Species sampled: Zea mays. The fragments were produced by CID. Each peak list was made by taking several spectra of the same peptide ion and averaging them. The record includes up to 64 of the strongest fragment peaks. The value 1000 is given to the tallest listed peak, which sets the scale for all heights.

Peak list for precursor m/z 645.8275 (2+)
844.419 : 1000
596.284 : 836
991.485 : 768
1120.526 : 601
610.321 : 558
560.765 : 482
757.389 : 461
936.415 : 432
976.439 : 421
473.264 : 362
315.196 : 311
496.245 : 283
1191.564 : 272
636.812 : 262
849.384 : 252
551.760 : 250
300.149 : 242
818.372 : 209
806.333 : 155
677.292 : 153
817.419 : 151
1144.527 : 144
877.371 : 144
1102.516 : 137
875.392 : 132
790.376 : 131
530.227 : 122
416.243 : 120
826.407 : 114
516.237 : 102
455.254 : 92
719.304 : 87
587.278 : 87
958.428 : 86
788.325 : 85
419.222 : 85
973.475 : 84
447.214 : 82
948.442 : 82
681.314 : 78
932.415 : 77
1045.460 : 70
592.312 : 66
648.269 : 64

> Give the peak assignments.
844.419 is y(8), 596.284 is y(11)^2, 991.485 is y(9), 1120.526 is y(10), 610.321 is y(6), 560.765 is y(10)^2, 757.389 is y(7), 976.439 is b(9), 473.264 is y(5), 315.196 is y(3), 496.245 is y(9)^2, 1191.564 is y(11), 636.812 is precursor-H2O^2, 551.760 is y(10)-H2O^2, 300.149 is b(3), 818.372 is b(7), 1144.527 is b(11), 1102.516 is y(10)-H2O, 875.392 is b(8), 790.376 is a(7), 416.243 is y(4), 826.407 is y(8)-H2O, 516.237 is b(5)-H2O, 455.254 is y(5)-H2O, 587.278 is y(11)-H2O^2, 958.428 is b(9)-H2O, 419.222 is a(4), 973.475 is y(9)-H2O, 447.214 is b(4), 948.442 is a(9), 681.314 is b(6), 592.312 is y(6)-H2O

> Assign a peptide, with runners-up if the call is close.
VAEFSFHGTPAK - very strong, 99%

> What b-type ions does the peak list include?
b3, b4, b6, b7, b8, b9 and b11.